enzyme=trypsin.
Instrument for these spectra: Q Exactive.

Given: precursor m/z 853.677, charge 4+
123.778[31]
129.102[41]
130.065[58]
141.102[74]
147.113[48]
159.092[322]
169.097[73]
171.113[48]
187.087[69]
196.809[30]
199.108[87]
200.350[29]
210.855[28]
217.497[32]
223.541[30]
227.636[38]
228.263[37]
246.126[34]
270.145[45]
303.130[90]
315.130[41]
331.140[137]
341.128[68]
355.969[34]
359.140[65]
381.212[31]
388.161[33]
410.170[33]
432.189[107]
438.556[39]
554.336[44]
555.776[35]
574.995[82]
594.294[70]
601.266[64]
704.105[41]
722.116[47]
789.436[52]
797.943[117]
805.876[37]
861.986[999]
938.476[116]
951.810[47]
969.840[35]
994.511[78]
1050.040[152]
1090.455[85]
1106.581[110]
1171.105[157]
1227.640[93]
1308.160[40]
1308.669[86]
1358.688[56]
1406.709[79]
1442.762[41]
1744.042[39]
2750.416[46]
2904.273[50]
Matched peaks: {"y_1+ +K": 147.113, "y_15++": 861.986, "y_15+++": 574.995, "y_18++ +TC[+57.0215]D": 1050.040, "y_19++ +I": 1106.581, "y_20++ +E": 1171.105, "y_21++ +I": 1227.640, "y_24++ +PTC[+57.0215]": 1406.709, "b_3+ +SGW": 331.140, "b_4+ +T": 432.189, "y_1-H2O+": 129.102, "int. PA-CO": 141.102, "int. PA": 169.097, "int. TP-CO": 171.113, "int. TP": 199.108, "int. TPA": 270.145, "int. PTC[+57.0215]-H2O": 341.128, "int. PTC[+57.0215]": 359.140, "int. PTC[+57.0215]IE": 601.266, "imm W": 159.092}
Interpretation: SGWTPAPTC[+57.0215]IEITC[+57.0215]DPPRIPNGVYRPELSK, 0.90
Elemental formula: C150H235N41O46S2
Calculated monoisotopic mass: 3410.6751 Da
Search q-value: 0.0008
Precursor neutral mass: 3410.679 Da
Residues the ladder does not order: S1-W3, P5-A6, P7-C9, T13-D15, P16-S29